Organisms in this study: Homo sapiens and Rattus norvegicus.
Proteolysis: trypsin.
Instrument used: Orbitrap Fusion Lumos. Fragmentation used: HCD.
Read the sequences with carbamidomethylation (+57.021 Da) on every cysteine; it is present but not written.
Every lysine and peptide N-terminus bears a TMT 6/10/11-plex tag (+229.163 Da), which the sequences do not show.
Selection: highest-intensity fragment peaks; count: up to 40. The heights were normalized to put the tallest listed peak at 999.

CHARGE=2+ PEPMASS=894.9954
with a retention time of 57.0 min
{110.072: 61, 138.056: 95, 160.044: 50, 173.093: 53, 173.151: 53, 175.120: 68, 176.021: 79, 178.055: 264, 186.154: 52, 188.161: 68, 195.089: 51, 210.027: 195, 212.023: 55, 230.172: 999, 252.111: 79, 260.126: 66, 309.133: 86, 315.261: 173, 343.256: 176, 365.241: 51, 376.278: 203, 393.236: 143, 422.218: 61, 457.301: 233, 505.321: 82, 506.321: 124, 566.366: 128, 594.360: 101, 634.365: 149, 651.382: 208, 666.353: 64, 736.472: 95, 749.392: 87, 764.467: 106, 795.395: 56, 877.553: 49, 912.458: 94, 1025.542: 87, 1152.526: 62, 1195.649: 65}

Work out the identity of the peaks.
mz,ion
376.278,y1
505.321,y2
634.365,y3
749.392,y4
912.458,y5
1025.542,y6
1195.649,y8
343.256,b1
457.301,b2
594.360,b3
651.382,b4
764.467,b5
877.553,b6
315.261,a1
566.366,a3
736.472,a5
195.089,internal HG
252.111,internal NH
309.133,internal NHG
422.218,internal NHGI
110.072,imm H
230.172,cleaved tag

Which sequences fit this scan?
INHGILYDEEK
P(correct): 99%
Alternative assignments: nothing close

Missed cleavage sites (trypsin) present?
Missed sites: 0.